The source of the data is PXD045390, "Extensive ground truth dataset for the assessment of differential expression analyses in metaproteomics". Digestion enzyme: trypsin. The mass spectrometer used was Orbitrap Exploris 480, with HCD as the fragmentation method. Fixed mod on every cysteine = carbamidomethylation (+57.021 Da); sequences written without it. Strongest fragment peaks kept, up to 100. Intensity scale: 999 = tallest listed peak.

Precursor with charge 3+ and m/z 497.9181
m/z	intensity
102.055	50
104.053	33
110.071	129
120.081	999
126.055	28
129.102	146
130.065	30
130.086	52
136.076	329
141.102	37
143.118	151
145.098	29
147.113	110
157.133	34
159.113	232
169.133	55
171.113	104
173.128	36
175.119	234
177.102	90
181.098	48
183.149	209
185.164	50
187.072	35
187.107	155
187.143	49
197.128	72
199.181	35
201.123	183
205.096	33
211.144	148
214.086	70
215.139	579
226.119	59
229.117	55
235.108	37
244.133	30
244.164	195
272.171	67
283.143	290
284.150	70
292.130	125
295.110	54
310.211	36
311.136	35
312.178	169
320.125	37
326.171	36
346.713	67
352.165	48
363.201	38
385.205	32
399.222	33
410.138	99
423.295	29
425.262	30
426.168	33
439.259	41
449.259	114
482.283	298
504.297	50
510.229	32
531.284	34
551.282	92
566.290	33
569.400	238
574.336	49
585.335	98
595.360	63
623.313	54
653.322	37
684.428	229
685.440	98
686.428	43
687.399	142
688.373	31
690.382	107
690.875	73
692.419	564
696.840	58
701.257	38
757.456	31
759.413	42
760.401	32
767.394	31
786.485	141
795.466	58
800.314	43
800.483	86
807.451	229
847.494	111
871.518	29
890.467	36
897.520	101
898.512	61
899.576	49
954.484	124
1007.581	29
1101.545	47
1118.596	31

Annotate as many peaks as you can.
175.119 is y1, 312.178 is y2, 425.262 is y3, 482.283 is y4, 595.360 is y5, 692.419 is y6, 346.713 is y6²⁺, 807.451 is y7, 954.484 is y8, 1101.545 is y9, 551.282 is y9²⁺, 653.322 is y11²⁺, 696.840 is y12²⁺, 187.107 is b2, 244.133 is b3, 226.119 is b3-H2O, 159.113 is a2, 292.130 is internal-SGF, 326.171 is internal-DPL, 352.165 is internal-GFF, 410.138 is internal-FM(ox)D, 104.053 is imm. M, 110.071 is imm. H, 120.081 is imm. F

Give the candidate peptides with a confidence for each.
- VSGFFM(ox)DPLGIHR 99%
Likely co-fragmented peptide: FYDPLLVK [z=2] - 147.113 is y1, 311.136 is b2, 426.168 is b3, 569.400 is y5, 684.428 is y6, 847.494 is y7